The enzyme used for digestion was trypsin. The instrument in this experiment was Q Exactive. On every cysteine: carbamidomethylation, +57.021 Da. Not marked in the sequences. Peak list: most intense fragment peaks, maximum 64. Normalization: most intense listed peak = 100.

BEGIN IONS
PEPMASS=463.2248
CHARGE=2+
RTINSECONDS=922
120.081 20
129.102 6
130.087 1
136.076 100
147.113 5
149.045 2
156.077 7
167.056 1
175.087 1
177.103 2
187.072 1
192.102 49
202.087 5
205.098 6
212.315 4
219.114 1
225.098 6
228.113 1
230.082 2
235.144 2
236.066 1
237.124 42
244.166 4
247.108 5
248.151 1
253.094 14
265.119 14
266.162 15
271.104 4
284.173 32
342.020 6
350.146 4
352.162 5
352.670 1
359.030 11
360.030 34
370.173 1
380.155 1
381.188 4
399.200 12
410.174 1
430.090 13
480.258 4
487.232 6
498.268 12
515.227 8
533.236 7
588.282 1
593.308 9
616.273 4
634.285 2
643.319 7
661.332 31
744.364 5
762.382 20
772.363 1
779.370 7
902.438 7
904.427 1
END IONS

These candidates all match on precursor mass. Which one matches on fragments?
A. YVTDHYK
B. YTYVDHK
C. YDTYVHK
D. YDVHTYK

B
Matched b and y ion counts: 3 for A, 7 for B, 3 for C and 4 for D.

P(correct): 99%
Identified fragments:
immonium Y: 136.076
a2: 237.124
y2: 284.173
y5: 661.332
y6: 762.382
y2-18: 266.162
DH internal: 253.094
b2: 265.119
y4: 498.268
y3: 399.200
YVDH internal: 515.227
y5-18: 643.319
y1-18: 129.102
DH-28 internal: 225.098
y6-18: 744.364
y1: 147.113
VDH internal: 352.162
b2-18: 247.108
y4-18: 480.258
y3-18: 381.188
b3-18: 410.174
y1-17: 130.087